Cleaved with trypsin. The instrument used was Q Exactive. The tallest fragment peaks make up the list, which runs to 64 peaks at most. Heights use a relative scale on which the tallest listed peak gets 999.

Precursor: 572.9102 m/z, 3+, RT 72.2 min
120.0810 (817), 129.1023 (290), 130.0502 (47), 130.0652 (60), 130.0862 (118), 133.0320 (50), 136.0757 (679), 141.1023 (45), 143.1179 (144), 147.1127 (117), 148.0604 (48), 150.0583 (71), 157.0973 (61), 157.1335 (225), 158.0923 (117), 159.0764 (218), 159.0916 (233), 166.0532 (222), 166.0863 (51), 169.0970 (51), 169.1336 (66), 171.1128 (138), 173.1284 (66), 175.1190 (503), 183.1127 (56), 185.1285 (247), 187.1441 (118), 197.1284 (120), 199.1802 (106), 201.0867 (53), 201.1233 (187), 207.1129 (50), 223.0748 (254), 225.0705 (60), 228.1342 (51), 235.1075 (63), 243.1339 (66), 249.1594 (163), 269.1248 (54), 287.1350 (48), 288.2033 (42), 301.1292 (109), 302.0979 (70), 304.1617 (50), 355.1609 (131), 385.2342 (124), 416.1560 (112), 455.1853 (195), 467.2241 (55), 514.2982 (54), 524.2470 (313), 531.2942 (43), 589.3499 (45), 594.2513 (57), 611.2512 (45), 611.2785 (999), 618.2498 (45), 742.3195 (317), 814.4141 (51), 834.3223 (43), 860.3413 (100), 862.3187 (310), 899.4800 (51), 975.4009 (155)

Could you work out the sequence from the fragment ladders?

The precursor at m/z 572.9102 with charge 3+ has a neutral mass of 1715.709 Da.

For the y series, read from the C-terminus and start from water plus a proton (19.018):
y1 175.1190: +156.1012 = R
y2 304.1617: +129.0427 = E
y3 467.2241: +163.0624 = Y
y4 524.2470: +57.0229 = G
y5 611.2785: +87.0315 = S
y6 742.3195: +131.0410 = M
Delta mass, final y ion to intact peptide (MH+): 974.40 = a gap, left open

b series, N-terminal end first, starting from the mass of a proton (1.007):
b(n) 455.1853: +454.1780 = a gap, left open
b(n) 618.2498: +163.0645 = Y
b(n) 862.3187: +244.0689 = a gap (could be D + E, or M(+15.99) + P, in either order)
b(n) 975.4009: +113.0822 = L/I

From these steps alone: [454.1780 Da]Y[244.0689 Da]LMSGYER. Mass does not tell L from I, so L stands for either.

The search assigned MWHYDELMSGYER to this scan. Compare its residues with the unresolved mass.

454.1780 = MWH (calculated 454.179)
244.0689 = DE (calculated 244.070)
Calculated mass 1715.707 Da; observed 1715.709 Da.

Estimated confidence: high
Explained peaks: imm Y = 136.08, y1-NH3 = 158.09, imm W = 159.09, y1 = 175.12, int EL = 243.13, y2-NH3 = 287.14, int HY = 301.13, y2 = 304.16, int HYD = 416.16, b3 = 455.19, y3 = 467.22, y4 = 524.25, y5-NH3 = 594.25, y5 = 611.28, b4 = 618.25, y6 = 742.32, a6 = 834.32, b6 = 862.32, b7 = 975.40